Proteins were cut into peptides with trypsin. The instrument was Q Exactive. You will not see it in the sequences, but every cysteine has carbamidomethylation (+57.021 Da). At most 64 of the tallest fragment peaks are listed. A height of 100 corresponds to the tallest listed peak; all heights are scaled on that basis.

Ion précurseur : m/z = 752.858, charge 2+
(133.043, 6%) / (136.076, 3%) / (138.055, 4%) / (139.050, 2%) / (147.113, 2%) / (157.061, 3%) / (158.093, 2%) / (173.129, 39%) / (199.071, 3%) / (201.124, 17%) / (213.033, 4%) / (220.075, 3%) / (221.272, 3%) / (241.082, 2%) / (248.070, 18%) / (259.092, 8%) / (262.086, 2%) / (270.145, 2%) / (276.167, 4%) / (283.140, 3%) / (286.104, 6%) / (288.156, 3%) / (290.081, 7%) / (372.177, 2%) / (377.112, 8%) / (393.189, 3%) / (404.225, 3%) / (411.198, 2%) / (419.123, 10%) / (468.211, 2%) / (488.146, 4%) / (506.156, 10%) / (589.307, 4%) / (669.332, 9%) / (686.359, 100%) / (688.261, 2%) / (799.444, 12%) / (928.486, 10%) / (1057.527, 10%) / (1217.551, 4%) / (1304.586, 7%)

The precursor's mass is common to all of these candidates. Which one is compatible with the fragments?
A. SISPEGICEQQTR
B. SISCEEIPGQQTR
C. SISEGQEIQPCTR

Answer: B
Series b and y, matched ions: 6 for A, 11 for B and 5 for C.

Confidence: 0.99
Annotation: {"133.043": "immonium C(cam)", "158.093": "y1-NH3", "173.129": "a2", "201.124": "b2", "220.075": "internal SC-CO", "241.082": "internal EE-H2O", "248.070": "internal SC", "259.092": "internal EE", "262.086": "internal CE-CO", "270.145": "b3-H2O", "276.167": "y2", "283.140": "internal PGQ", "288.156": "b3", "290.081": "internal CE", "372.177": "internal EEI", "377.112": "internal SCE", "404.225": "y3", "411.198": "internal PGQQ", "419.123": "internal CEE", "506.156": "internal SCEE", "589.307": "y5", "669.332": "y6-NH3", "686.359": "y6", "688.261": "b6-H2O", "799.444": "y7", "928.486": "y8", "1057.527": "y9", "1217.551": "y10", "1304.586": "y11"}